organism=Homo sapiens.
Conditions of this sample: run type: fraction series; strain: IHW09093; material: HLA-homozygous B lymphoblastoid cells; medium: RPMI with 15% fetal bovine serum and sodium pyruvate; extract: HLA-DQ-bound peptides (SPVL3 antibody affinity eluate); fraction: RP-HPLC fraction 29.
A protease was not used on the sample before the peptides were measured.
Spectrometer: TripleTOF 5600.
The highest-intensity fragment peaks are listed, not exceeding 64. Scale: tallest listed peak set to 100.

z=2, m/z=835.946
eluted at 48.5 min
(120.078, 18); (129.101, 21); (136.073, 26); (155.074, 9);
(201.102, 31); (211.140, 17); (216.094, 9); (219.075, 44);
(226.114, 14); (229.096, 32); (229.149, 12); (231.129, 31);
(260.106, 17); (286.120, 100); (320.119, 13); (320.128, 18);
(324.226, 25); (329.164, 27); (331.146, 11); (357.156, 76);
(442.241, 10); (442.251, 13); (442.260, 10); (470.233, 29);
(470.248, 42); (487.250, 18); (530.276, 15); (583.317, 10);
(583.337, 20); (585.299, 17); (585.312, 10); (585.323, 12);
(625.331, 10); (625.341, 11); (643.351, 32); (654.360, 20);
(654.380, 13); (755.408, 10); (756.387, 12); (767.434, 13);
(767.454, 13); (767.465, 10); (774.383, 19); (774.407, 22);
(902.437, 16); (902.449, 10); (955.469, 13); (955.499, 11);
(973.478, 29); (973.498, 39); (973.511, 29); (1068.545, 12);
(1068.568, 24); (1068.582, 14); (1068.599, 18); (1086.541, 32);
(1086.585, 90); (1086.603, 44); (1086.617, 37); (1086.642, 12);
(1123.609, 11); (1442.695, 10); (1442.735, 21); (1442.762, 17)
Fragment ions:
- 229.149: y2+ +LP
- 585.312: y6+
- 219.075: b2+ +M(ox)A
- 320.128: b3+ +T
- 530.276: b5+ +PL
- 643.351: b6+ +L
- 774.383: b7+ +M
- 902.449: b8+ +Q
- 973.478: b9+ +A
- 1086.585: b10+ +L
- 1442.735: b14+
- 211.140: y2-H2O+
- 625.341: b6-H2O+
- 756.387: b7-H2O+
- 955.469: b9-H2O+
- 1068.568: b10-H2O+
- 260.106: int. MGA
- 286.120: int. PMG
- 324.226: int. PLL
- 331.146: int. MQA
- 357.156: int. PMGA
- 470.248: int. PMGAL
- 583.337: int. PLLMQ
- 654.360: int. PLLMQA
ID: M(ox)ATPLLMQALPMGALP
Match confidence: firm
Calculated monoisotopic mass: 1669.8605 Da | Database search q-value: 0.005 | Protein's organism: Homo sapiens | Residues whose order the peaks leave open: M1-A2, P4-L5, P11-A14, L15-P16